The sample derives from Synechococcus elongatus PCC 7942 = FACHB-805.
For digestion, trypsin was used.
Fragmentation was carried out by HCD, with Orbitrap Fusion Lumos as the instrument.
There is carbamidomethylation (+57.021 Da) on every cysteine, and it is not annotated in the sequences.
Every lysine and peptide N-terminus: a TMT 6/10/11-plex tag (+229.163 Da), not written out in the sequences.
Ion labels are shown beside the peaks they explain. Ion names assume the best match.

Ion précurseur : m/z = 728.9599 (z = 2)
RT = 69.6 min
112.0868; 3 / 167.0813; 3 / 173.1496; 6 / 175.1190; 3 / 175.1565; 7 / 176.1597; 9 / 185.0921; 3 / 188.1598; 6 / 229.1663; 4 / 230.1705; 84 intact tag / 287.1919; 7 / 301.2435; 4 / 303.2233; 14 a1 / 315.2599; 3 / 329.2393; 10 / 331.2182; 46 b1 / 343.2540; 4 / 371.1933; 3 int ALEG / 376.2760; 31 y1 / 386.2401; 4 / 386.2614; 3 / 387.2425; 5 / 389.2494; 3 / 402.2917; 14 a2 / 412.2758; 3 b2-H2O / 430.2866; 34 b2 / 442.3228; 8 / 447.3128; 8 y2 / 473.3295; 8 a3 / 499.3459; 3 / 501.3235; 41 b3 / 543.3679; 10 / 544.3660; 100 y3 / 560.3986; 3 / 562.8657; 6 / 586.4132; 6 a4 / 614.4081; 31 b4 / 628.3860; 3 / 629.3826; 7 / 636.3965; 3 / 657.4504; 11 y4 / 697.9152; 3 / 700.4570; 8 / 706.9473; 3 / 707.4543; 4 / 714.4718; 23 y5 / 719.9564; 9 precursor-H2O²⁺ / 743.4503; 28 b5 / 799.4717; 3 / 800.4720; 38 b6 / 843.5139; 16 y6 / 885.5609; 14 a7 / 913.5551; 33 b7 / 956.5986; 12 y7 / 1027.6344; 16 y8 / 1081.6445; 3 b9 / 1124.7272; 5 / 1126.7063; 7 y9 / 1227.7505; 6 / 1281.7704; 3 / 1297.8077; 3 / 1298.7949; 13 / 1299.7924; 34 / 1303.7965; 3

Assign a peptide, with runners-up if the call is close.
TVALEGLPAK (confidence 99%)

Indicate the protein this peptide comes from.
DNA topoisomerase 1 (topA, P34185), residues 600 to 609.

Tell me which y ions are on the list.
y1, y2, y3, y4, y5, y6, y7, y8 and y9.